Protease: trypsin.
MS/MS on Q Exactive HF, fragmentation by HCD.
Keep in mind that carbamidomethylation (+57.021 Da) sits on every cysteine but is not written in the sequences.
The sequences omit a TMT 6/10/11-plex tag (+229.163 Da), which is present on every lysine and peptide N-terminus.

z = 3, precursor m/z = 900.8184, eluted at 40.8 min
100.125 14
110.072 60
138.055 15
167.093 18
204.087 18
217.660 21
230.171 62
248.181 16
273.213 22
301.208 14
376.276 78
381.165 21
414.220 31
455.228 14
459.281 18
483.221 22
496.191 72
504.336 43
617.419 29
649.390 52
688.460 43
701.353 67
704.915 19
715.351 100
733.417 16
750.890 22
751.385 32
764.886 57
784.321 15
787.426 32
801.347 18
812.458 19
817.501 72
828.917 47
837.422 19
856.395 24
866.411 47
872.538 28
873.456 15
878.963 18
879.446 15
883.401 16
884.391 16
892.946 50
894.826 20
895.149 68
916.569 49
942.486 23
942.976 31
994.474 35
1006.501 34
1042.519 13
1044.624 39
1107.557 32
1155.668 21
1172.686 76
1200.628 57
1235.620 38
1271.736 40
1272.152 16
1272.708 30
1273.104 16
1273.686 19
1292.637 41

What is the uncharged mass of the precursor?
Applying (m/z − 1.00728) × 3 yields 2699.433 Da.

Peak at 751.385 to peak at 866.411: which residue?
The gap amounts to 115.026; the matching residue is aspartate (D) at residue mass 115.027.

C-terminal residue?
K = lysine.

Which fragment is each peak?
{"y1": 376.28, "y2": 504.34, "y3": 617.42, "y4": 688.46, "y5": 817.50, "y6": 916.57, "y7": 1044.62, "y8": 1172.69, "y10++": 704.92, "y11++": 733.42, "y19++": 1200.63, "b1": 301.21, "b3": 459.28, "b5": 751.39, "b6": 866.41, "b7": 994.47, "b8": 1107.56, "b9": 1235.62, "b10": 1292.64, "b11++": 715.35, "b12++": 764.89, "b13++": 828.92, "b14++": 892.95, "b15++": 942.49, "b17++": 1042.52, "y8-NH3": 1155.67, "a1": 273.21, "precursor-H2O+++": 894.83, "precursor-NH3+++": 895.15, "imm(H)": 110.07, "whole tag": 230.17}

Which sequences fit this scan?
ASAYEDQLQGHVQQVEALQK (confidence 99%)